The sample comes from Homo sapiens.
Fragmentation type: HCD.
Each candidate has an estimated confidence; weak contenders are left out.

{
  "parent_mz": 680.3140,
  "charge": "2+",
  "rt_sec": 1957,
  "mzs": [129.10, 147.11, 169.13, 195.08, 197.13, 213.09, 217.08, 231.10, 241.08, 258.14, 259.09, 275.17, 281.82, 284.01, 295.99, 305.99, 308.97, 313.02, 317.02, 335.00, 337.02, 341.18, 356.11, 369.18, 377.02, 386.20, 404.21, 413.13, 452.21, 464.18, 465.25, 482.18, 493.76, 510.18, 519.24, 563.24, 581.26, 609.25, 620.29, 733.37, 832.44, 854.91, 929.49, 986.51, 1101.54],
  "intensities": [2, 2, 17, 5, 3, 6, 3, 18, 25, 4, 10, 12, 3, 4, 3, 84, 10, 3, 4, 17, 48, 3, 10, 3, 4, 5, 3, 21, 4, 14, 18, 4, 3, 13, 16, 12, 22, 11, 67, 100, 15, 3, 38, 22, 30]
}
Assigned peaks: y1-H2O = 129.10; y1 = 147.11; internal PV-CO = 169.13; internal PV = 197.13; internal TD = 217.08; a2 = 231.10; b2-H2O = 241.08; y2-NH3 = 258.14; b2 = 259.09; y2 = 275.17; b3-H2O = 356.11; internal DGPV = 369.18; y3-H2O = 386.20; y3 = 404.21; b4-H2O = 413.13; y8^2 = 465.25; y9^2 = 493.76; b5-H2O = 510.18; y4 = 519.24; b6-H2O = 609.25; y5 = 620.29; y6 = 733.37; y7 = 832.44; y8 = 929.49; y9 = 986.51; y10 = 1101.54
Top hit: EEDGPVLTDEQK
Estimated confidence: 99%
Modified residues: none
Formula: C56H90N14O25
Calculated mass: 1358.6202 Da
Precursor error: -4.9 ppm
Matched intensity: 65%
Bonds covered: 10 of 11
Protein: ADP-ribosylation factor-like protein 6-interacting protein 4 (ARL6IP4, Q66PJ3)
Species: Homo sapiens